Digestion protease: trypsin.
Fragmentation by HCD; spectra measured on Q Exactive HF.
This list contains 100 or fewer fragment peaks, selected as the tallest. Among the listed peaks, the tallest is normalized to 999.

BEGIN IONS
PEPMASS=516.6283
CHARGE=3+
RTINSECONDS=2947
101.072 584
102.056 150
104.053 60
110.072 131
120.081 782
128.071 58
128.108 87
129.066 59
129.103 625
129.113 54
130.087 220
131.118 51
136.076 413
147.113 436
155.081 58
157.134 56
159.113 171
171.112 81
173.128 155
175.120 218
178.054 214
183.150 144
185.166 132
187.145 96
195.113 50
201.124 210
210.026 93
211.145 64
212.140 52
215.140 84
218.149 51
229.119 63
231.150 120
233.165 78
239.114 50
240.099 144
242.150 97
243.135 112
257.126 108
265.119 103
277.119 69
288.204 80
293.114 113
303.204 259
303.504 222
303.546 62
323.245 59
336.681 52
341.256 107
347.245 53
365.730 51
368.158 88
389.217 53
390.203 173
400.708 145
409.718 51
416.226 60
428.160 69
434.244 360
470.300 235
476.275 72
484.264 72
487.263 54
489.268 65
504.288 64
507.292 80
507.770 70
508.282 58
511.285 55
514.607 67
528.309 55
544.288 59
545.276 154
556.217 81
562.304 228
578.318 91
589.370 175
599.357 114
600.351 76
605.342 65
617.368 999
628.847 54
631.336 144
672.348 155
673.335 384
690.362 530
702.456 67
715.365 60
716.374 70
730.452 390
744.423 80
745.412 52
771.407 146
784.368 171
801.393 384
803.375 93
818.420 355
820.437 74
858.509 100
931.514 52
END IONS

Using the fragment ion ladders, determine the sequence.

The precursor has m/z 516.6283 and charge 3+, which gives a neutral mass of 1546.863 Da.

Reading the y ions from the C-terminus, with water plus a proton (19.018) as the start:
y1 147.113: +128.095 = K
y? 303.204: +156.091 = perhaps R, or G + V (order unknown)
y? 434.244: +131.040 = M
y? 562.304: +128.060 = Q
y? 690.362: +128.058 = Q
y? 818.420: +128.058 = Q
y? 931.514: +113.094 = L/I
How far from the last y ion to MH+? 616.36 = a gap that this step does not resolve

b fragments, read from the N-terminus, starting with one proton (1.007):
b? 341.256: +340.249 = a gap that this step does not resolve
b? 470.300: +129.044 = E
b? 617.368: +147.068 = F
b? 730.452: +113.084 = L/I
b? 858.509: +128.057 = Q

Together the steps give (340.249 Da)EFLQQQM(156.091 Da)K, with each open stretch written as its mass. Mass does not tell L from I, so L stands for either.

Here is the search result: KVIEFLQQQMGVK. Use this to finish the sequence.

KVI accounts for the 340.249 gap (calc. 340.247).
GV accounts for the 156.091 gap (calc. 156.090).
Whole peptide: calculated 1546.854 Da, measured 1546.863.

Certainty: 0.99
Peaks accounted for: Imm-Q 101.072, Imm-E 102.056, Imm-M 104.053, Imm-F 120.081, y1-H2O 129.103, y1-NH3 130.087, y1 147.113, b2-NH3 211.145, internal IE-CO 215.140, internal LQ 242.150, internal IE 243.135, internal QQ 257.126, internal EF 277.119, y3 303.204, b3-H2O 323.245, b3 341.256, b6^2+ 365.730, internal FLQ 389.217, internal IEF 390.203, y7^2+ 409.718, y4 434.244, b4 470.300, y5-NH3 545.276, y5 562.304, a5 589.370, b5-H2O 599.357, b5 617.368, y6-NH3 673.335, y6 690.362, a6 702.456, b6 730.452, y7-NH3 801.393, y7 818.420, b7 858.509, y8 931.514